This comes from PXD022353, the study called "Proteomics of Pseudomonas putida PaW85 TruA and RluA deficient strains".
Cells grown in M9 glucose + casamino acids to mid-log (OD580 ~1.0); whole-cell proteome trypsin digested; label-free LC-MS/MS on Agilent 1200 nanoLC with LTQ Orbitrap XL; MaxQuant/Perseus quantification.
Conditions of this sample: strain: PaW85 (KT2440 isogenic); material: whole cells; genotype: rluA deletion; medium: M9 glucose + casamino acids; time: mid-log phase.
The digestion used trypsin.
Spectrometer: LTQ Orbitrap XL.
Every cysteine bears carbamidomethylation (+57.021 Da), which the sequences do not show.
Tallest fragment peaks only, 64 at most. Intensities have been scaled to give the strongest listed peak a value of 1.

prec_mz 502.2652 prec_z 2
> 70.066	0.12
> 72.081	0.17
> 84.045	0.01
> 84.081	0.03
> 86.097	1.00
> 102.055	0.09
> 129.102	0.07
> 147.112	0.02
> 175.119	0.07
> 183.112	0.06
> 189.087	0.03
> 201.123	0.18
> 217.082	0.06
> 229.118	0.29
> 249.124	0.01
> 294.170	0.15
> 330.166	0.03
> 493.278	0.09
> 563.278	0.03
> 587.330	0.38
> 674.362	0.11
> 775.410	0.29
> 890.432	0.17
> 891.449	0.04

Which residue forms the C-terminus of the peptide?
Arginine, written R.

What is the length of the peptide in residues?
Number of residues: 9.

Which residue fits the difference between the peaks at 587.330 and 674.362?
The step is 87.032; serine (S) has residue mass 87.032 and matches it.

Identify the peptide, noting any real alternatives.
IDTSPAIMR 0.99

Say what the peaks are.
175.119 y1 | 587.330 y5 | 294.170 y5++ | 674.362 y6 | 775.410 y7 | 890.432 y8 | 229.118 b2 | 330.166 b3 | 201.123 a2 | 189.087 TS internal | 217.082 DT internal | 70.066 immonium P | 86.097 immonium L/I

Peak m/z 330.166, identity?
m/z 330.166 is labelled b3, which refers to the first 3 residues (IDT), charge 1+.

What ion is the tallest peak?
The ion immonium L/I accounts for m/z 86.097: the immonium ion of leucine or isoleucine.

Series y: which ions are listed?
y1, y5, y6, y7 and y8.